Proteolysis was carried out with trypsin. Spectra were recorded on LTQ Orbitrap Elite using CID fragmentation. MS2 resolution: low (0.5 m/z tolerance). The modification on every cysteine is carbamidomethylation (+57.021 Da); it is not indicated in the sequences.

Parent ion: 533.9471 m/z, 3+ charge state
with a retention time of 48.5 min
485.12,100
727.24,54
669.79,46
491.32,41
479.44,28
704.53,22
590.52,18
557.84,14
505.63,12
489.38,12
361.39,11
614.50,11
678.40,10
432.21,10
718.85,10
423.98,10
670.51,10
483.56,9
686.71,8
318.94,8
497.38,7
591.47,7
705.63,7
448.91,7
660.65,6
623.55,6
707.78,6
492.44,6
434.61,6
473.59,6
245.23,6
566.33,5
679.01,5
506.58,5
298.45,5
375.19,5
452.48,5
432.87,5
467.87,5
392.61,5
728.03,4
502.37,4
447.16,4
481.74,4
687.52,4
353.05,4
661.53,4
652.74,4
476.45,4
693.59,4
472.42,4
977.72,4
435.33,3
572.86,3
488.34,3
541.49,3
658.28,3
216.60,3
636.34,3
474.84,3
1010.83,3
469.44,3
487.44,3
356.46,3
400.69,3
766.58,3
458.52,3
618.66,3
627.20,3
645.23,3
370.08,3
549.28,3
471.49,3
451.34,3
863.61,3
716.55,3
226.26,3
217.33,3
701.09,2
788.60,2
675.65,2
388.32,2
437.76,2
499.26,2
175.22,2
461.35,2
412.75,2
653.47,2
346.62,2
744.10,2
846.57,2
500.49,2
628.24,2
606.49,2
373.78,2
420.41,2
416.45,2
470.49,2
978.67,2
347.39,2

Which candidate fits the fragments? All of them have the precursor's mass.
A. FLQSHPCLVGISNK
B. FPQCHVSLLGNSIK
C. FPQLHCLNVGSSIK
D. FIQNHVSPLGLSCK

Answer: C (FPQLHCLNVGSSIK).

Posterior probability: 99%
Fragment matches: 485.12 y13+++, 727.24 y13++, 491.32 y5, 704.53 y7, 590.52 y6, 557.84 y10++, 505.63 b8++, 489.38 y9++, 614.50 y11++, 678.40 y12++, 591.47 y6 13C, 705.63 y7 13C, 623.55 b5, 492.44 y5 13C, 245.23 b2, 977.72 y9, 978.67 y9 13C